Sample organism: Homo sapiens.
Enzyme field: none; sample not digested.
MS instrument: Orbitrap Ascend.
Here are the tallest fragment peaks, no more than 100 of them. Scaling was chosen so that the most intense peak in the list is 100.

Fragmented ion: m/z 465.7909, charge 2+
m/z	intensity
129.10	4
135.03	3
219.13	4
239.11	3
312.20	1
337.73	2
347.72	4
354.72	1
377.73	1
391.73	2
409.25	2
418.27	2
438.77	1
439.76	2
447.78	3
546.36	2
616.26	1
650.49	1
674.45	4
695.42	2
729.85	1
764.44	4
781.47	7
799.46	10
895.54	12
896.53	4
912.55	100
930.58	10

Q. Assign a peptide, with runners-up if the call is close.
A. QQKKKASL (prob. 99%)

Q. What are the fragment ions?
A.
ion	m/z
y2	219.13
b2-H2O	239.11
b5-H2O²⁺	312.20
y6²⁺	337.73
b6-H2O²⁺	347.72
b7-NH3²⁺	391.73
y4	418.27
y5	546.36
y6	674.45
b6-NH3	695.42
b7-H2O	781.47
precursor	930.58

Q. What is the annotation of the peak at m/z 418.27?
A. You are looking at y4 at m/z 418.27, which corresponds to the last 4 residues (KASL), charge 1+.

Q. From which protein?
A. Ubiquitin-associated protein 2-like (UBAP2L, Q14157), residues 487 to 494.